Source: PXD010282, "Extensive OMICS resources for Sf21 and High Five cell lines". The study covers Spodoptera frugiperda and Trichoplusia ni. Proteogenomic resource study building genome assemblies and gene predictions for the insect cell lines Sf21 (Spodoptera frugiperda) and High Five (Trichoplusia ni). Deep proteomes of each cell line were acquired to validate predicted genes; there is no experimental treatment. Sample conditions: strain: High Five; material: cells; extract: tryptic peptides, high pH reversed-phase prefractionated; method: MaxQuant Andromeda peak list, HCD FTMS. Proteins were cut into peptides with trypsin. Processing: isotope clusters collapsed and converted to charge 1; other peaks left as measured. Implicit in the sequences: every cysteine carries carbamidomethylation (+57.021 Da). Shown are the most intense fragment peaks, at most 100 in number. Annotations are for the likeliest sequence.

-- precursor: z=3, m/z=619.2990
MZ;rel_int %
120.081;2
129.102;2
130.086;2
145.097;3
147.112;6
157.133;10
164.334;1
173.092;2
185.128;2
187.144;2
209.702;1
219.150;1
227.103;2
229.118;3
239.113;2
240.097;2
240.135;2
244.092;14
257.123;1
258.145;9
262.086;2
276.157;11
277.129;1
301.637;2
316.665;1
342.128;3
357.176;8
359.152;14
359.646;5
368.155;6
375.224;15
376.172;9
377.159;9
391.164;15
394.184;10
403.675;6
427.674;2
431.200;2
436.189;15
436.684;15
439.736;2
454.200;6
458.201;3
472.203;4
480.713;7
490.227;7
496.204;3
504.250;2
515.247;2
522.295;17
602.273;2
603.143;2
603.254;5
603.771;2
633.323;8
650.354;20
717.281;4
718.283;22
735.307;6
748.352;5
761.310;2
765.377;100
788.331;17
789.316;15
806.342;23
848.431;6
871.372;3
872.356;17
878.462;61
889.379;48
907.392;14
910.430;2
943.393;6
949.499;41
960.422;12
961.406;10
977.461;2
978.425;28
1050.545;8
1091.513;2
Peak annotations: y1 +K (147.112) | y2 +E (276.157) | y3 +V (375.224) | y4 +F (522.295) | y5 +Q (650.354) | y6 +D (765.377) | y7 +I (878.462) | y7^2 (439.736) | y8 +A (949.499) | y9 +T (1050.545) | b2 +QQ (257.123) | b3 +H (394.184) | b6 +PED (735.307) | b6^2 (368.155) | b7 +A (806.342) | b7^2 (403.675) | b8 +T (907.392) | b8^2 (454.200) | b9 +A (978.425) | b10 +I (1091.513) | b11^2 +D (603.771) | y1-H2O (129.102) | y1-NH3 (130.086) | y2-H2O (258.145) | y5-NH3 (633.323) | y6-NH3 (748.352) | b2-H2O (239.113) | b2-NH3 (240.097) | b3-H2O (376.172) | b3-NH3 (377.159) | b5-H2O (602.273) | b5-NH3 (603.254) | b5-H2O^2 (301.637) | b6-NH3 (718.283) | b6-H2O^2 (359.152) | b6-NH3^2 (359.646) | b7-H2O (788.331) | b7-NH3 (789.316) | b8-H2O (889.379) | b9-H2O (960.422) | b9-NH3 (961.406) | b9-H2O^2 (480.713) | internal AT-CO (145.097) | internal AI-CO (157.133) | internal AT (173.092) | internal AI (185.128) | internal PE (227.103) | internal ID (229.118) | internal DQ (244.092) | internal PED (342.128) | internal IDQ (357.176) | internal DQF (391.164) | internal DQFV (490.227) | internal IDQF (504.250) | immonium F (120.081)
Best candidate: QQHPEDATAIDQFVEK (prob. 99%)
Modifications: none
Elemental formula: C80H122N22O29
Calculated mass: 1854.8748 Da
Bond coverage: 12 of 15
Source protein: Zinc finger protein ZPR1-like (LOC113507437, A0A7E5WYZ7)
Protein positions: 140-155
Neutral mass: 1854.875 Da